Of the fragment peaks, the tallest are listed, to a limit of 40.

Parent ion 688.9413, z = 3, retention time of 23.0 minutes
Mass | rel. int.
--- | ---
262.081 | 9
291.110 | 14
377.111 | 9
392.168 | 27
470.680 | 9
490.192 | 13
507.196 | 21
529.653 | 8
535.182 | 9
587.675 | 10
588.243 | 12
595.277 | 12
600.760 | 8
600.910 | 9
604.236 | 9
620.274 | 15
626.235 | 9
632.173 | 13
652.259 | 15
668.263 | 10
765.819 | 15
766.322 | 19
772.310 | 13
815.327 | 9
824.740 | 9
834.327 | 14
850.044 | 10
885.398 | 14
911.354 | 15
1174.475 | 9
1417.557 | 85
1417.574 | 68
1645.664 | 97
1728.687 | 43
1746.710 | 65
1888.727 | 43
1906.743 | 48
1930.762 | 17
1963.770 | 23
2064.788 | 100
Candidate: TGC[Carbamidomethyl]TDINEC[Carbamidomethyl]EIGAHN[Deamidated]C[Carbamidomethyl]GR
Chance of being right: 99%
Also possible: nothing close
Modifications: carbamidomethylation on C3, carbamidomethylation on C9, deamidation on N15 and carbamidomethylation on C16 | Molecular formula: C78H125N27O33S3 | Bonds covered: 12 of 17 | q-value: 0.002 | Protein: Fibrillin-1 (Fbn1, Q61554) | Protein positions: 1320-1337 | Protein's organism: Mus musculus | Residues whose order the peaks leave open: C9-E10, G12-H14, C16-R18
Peak annotations:
392.168	y3
507.196	y4
772.310	y7
885.398	y8
1174.475	y10
652.259	y11^2
1417.557	y12
765.819	y13^2
1645.664	y14
1746.710	y15
1906.743	y16
1963.770	y17
535.182	b5
1728.687	y15-H2O
1888.727	y16-H2O
291.110	a3
377.111	internal C[Carbamidomethyl]TD
490.192	internal C[Carbamidomethyl]TDI
766.322	y13^2 iso1

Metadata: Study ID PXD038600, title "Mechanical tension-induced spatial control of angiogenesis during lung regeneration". The sample is from Mus musculus. The study asks how altered mechanical forces after unilateral pneumonectomy spatially control blood vessel formation during mouse lung regrowth. Extracellular matrix was isolated from proximal and peripheral lung regions of sham-operated and pneumonectomy-treated mice (three each) and profiled by proteomics. Experimental condition: strain: C57BL/6; material: lung; extract: extracellular matrix. The proteins underwent trypsin digestion. Instrument of acquisition: Q Exactive HF.